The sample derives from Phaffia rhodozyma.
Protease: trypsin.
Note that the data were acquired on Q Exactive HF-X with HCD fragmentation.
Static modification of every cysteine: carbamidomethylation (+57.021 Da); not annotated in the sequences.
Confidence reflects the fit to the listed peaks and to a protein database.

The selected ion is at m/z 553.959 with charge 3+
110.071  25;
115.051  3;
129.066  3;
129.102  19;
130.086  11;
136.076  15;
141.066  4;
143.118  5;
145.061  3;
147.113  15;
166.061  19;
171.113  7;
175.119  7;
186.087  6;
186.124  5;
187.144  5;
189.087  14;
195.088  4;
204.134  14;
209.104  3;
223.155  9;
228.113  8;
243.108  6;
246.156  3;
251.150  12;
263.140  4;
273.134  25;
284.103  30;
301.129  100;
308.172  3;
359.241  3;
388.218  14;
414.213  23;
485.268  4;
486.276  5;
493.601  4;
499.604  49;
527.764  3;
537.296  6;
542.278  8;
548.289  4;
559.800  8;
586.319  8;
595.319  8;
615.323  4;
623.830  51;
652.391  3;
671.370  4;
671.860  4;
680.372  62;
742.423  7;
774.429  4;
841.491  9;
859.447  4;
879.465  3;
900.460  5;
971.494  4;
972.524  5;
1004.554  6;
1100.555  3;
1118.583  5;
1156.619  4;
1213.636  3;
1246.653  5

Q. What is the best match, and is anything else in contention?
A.
- YHLGANYVRPTPSGK, probability 99%

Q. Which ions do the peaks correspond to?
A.
y1: 147.113
y2: 204.134
y4: 388.218
y6: 586.319
y7: 742.423
y8: 841.491
y9: 1004.554
y10 2+: 559.800
y11 2+: 595.319
y12: 1246.653
y12 2+: 623.830
y13 2+: 680.372
y14 3+: 499.604
b2: 301.129
b3: 414.213
y1-H2O: 129.102
y1-NH3: 130.086
y2-H2O: 186.124
y12-NH3 2+: 615.323
y13-H2O 2+: 671.370
y13-NH3 2+: 671.860
a2: 273.134
int. GA: 129.066
int. LG-CO: 143.118
int. SG: 145.061
int. LG: 171.113
int. AN: 186.087
int. HL-CO: 223.155
int. GAN: 243.108
int. HL: 251.150
int. YV: 263.140
int. HLG: 308.172
immonium H: 110.071
immonium Y: 136.076